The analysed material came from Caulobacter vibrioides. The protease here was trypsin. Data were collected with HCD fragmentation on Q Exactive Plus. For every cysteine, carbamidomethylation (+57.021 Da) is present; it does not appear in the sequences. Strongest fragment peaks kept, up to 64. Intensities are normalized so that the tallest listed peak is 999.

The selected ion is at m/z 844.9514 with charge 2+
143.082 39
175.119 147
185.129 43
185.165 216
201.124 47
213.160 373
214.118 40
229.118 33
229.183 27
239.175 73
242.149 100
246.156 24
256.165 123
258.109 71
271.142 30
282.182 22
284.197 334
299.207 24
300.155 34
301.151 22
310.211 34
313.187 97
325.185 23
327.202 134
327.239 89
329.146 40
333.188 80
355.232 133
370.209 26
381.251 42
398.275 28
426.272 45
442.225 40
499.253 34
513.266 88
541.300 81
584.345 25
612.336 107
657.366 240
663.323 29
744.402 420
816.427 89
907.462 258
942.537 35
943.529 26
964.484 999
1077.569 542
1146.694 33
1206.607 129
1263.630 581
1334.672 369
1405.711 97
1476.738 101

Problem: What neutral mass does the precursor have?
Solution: The calculation (m/z − 1.00728) × 2 returns 1687.888 Da.

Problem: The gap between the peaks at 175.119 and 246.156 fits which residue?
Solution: The peaks are 71.037 apart, matching alanine (A) with residue mass 71.037.

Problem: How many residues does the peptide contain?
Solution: The peptide is 17 residues long.

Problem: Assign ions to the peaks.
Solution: y1+ +R (175.12), y2+ +A (246.16), y3+ +S (333.19), y6+ +PNL (657.37), y7+ +S (744.40), y8+ +Y (907.46), y9+ +G (964.48), y10+ +L (1077.57), y11+ +E (1206.61), y12+ +G (1263.63), y13+ +A (1334.67), y14+ +A (1405.71), y15+ +A (1476.74), b2+ +VL (213.16), b3+ +A (284.20), b4+ +A (355.23), b5+ +A (426.27), b7+ +GE (612.34), a2+ (185.17), a4+ (327.24), a5+ (398.28), a7+ (584.35), internal AA (143.08), internal LA (185.13), internal LS (201.12), internal AAA (214.12), internal LAA (256.17), internal AGE (258.11), internal AAAG (271.14), internal GEL (300.16), internal PNL (325.19), internal LAAA (327.20), internal AAGE (329.15)

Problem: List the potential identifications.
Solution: {"VLAAAGELGYSPNLSAR": "99%"}

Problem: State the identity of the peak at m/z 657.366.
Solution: m/z 657.366: y6+, the last 6 residues (PNLSAR), charge 1+.

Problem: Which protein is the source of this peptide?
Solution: SalR-family ligand-binding transcriptional regulator (CCNA_02401, A0A0H3CAD0), residues 38 to 54.

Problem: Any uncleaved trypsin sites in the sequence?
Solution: No site was missed.

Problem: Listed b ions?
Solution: b2, b3, b4, b5 and b7.